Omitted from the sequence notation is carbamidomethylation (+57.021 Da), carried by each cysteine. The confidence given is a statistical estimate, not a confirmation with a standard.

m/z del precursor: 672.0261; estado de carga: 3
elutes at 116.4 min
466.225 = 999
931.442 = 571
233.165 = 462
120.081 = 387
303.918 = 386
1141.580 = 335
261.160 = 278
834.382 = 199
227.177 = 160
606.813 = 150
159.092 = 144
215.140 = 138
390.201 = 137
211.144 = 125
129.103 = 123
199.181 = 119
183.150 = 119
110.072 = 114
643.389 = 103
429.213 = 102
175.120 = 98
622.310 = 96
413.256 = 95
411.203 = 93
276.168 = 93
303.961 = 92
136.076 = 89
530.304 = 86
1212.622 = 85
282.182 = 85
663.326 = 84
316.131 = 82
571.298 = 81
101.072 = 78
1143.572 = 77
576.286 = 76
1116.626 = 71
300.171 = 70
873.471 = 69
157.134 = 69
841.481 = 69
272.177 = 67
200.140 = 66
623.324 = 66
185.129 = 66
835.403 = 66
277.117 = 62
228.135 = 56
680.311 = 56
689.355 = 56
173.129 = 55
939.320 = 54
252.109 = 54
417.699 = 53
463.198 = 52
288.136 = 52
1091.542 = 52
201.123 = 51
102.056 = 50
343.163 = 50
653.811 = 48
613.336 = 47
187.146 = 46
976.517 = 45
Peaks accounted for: 175.120 is y1; 622.310 is y4; 834.382 is y6; 417.699 is y6^2; 931.442 is y7; 466.225 is y7^2; 1141.580 is y9; 571.298 is y9^2; 1212.622 is y10; 606.813 is y10^2; 261.160 is b2; 390.201 is b3; 576.286 is b4; 233.165 is a2; 157.134 is internal LA-28; 183.150 is internal PL-28; 185.129 is internal LA; 199.181 is internal LL-28; 211.144 is internal PL; 227.177 is internal LL; 272.177 is internal WL-28; 277.117 is internal FE; 282.182 is internal LAP; 288.136 is internal EW-28; 300.171 is internal WL; 316.131 is internal EW; 411.203 is internal EWL-18; 413.256 is internal WLL; 429.213 is internal EWL; 463.198 is internal FEW; 102.056 is imm. E; 110.072 is imm. H; 120.081 is imm. F; 136.076 is imm. Y; 159.092 is imm. W
First choice: LFEWLLAPLPPDHFYR
How sure: confident
Bonds covered: 9 of 15
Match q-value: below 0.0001
Protein: Ribosomal oxygenase 1 (Riox1, Q9JJF3)
Precursor neutral mass: 2013.056 Da
Stretches of unproven order: L1-F2, P8-L9, P11-D12, H13-Y15

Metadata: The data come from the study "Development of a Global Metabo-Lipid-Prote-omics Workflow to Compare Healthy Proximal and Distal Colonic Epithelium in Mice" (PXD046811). Sample organism: Mus musculus. Sample details: genotype: wild type; health: healthy. Enzymatic digestion was performed using trypsin. Instrument: Q Exactive HF-X; fragmentation: HCD.